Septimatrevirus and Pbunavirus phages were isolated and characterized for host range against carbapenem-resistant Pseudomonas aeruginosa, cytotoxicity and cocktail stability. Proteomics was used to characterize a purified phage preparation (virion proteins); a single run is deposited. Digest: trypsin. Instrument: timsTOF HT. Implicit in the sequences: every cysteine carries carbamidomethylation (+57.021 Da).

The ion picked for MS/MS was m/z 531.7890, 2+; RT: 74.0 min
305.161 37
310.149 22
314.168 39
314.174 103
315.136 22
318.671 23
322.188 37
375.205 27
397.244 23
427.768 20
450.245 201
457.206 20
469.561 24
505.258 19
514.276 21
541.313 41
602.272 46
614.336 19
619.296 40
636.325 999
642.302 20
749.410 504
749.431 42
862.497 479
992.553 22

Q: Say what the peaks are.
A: y4 636.33, y5 749.41, y6 862.50, y3 450.25, internal LIWQ 541.31, y4-17 619.30, b3 314.17, y2-17 305.16, y2 322.19, y5^2 375.21, y4^2 318.67, y4-17^2 310.15

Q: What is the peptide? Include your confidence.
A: AELIWQFR, probability 99%

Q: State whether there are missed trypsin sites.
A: None were missed.

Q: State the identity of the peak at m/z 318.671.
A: It is y4^2 at m/z 318.671: the last 4 residues (WQFR), charge 2+.

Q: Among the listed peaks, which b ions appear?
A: b3.